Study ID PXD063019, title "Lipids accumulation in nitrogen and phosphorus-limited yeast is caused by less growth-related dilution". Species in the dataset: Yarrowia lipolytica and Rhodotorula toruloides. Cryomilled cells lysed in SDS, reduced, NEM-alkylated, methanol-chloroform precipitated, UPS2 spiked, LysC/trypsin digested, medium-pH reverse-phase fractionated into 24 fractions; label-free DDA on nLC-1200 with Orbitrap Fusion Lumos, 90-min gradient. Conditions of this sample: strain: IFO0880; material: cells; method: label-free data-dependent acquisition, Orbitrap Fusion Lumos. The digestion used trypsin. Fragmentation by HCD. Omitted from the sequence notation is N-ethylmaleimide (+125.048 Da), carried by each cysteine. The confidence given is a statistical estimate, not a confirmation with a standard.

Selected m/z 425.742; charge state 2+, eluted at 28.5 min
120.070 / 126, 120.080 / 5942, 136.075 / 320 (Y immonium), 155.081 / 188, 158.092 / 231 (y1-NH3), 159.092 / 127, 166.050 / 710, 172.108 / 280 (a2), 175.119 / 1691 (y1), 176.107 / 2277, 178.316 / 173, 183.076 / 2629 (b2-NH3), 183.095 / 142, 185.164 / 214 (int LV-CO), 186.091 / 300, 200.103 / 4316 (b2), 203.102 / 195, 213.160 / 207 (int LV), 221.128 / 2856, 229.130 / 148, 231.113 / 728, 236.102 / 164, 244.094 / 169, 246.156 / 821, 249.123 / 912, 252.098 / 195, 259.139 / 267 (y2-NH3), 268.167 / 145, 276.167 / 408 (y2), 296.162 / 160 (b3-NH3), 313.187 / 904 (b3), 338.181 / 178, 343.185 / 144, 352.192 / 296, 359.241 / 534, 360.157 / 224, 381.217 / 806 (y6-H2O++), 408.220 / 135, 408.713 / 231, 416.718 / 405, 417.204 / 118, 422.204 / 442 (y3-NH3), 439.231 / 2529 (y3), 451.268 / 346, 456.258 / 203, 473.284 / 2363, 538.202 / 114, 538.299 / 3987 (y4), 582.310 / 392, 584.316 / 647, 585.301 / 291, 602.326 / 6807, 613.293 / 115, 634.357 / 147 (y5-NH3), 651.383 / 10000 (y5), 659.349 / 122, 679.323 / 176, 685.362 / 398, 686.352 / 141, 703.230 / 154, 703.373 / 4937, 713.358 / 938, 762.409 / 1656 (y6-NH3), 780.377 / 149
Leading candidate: AQLVYTR
Confidence in the match: secure, 99%
Molecular formula: C38H63N11O11; Share of listed intensity explained: 46%; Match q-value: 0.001